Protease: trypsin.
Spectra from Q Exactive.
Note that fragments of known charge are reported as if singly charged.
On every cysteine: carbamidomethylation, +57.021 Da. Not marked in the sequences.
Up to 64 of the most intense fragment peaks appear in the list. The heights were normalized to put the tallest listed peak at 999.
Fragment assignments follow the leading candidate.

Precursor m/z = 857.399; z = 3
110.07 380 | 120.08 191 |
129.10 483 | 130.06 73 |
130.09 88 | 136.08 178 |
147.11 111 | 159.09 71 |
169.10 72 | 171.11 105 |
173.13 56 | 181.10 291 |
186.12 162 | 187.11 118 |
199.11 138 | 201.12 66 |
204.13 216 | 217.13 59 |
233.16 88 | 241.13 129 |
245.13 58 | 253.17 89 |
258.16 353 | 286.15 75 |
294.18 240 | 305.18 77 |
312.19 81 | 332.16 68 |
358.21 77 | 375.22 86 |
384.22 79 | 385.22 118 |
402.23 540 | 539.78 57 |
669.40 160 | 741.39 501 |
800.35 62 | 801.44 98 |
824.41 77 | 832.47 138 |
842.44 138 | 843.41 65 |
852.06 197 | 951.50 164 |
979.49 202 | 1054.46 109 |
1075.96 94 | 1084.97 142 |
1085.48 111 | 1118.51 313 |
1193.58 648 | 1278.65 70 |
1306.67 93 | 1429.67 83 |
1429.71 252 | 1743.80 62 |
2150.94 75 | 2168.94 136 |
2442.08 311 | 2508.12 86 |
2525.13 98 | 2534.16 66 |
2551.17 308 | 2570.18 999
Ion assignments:
- 147.11: y1
- 204.13: y2
- 305.18: y3
- 402.23: y4
- 385.22: b3
- 741.39: b6
- 842.44: b7
- 979.49: b8
- 539.78: b9 2+
- 1193.58: b10
- 1306.67: b11
- 1743.80: b15
- 2168.94: b18
- 129.10: y1-H2O
- 130.09: y1-NH3
- 186.12: y2-H2O
- 187.11: y2-NH3
- 384.22: y4-H2O
- 253.17: b2-NH3
- 2150.94: b18-H2O
- 951.50: a8
- 2570.18: precursor
- 110.07: H immonium
- 120.08: F immonium
- 136.08: Y immonium
Best candidate: LRDIQDTHVDLLGNDYFDPTGK and a calcium ion in place of two protons (+37.947 Da), position not fixed by the fragments (prob. 0.90)